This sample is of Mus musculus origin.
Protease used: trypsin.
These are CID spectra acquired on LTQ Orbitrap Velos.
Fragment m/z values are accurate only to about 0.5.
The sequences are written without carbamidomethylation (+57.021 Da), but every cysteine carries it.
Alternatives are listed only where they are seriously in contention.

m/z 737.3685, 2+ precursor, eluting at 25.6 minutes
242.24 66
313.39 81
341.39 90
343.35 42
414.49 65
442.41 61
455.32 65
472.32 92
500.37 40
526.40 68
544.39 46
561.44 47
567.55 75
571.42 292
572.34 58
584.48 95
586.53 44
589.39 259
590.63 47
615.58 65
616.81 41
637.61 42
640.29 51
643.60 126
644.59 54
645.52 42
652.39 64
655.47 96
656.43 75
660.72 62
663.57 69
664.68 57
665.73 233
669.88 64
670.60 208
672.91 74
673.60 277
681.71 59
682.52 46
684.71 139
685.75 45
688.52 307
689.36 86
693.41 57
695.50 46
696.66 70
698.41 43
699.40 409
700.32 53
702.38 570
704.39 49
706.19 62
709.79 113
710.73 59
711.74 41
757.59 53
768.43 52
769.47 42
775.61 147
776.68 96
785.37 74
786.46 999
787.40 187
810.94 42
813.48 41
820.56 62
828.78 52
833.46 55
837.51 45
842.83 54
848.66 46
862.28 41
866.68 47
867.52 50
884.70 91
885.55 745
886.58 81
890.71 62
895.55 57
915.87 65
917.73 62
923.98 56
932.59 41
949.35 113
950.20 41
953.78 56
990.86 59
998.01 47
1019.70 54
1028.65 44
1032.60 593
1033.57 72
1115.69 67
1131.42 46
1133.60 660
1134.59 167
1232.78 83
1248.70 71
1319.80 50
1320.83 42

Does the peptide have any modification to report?
Yes. Present: a heavy SILAC label on K14.

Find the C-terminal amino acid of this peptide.
That is lysine (K).

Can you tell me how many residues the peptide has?
14 amino acid residues.

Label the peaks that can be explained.
455.32 (y_4); 584.48 (y_5); 699.40 (y_6); 786.46 (y_7); 885.55 (y_8); 1032.60 (y_9); 1133.60 (y_10); 1232.78 (y_11); 242.24 (b_3); 442.41 (b_5); 589.39 (b_6); 688.52 (b_7); 775.61 (b_8); 890.71 (b_9); 1019.70 (b_10); 1248.70 (b_12); 1319.80 (b_13); 768.43 (y_7-H2O); 867.52 (y_8-H2O); 643.60 (y_12-H2O²⁺); 571.42 (b_6-H2O); 670.60 (b_7-H2O); 757.59 (b_8-H2O); 313.39 (a_4); 561.44 (a_6); 341.39 (b_4 or y_3); 572.34 (b_6-H2O iso1); 689.36 (b_7 iso1); 700.32 (y_6 iso1); 776.68 (b_8 iso1); 787.40 (y_7 iso1); 886.58 (y_8 iso1); 1033.57 (y_9 iso1); 1134.59 (y_10 iso1); 1320.83 (b_13 iso1)

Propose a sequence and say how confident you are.
GLAVTFVSDENDAK(+8) (very high, 99%)

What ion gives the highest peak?
The peak at m/z 786.46 is the ion y_7, which here means the last 7 residues (SDENDAK), charge 1+.

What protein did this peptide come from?
ATP-dependent RNA helicase DDX39A (Ddx39a, Q8VDW0), residues 384 to 397.

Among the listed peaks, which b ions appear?
b3, b5, b6, b7, b8, b9, b10, b12 and b13.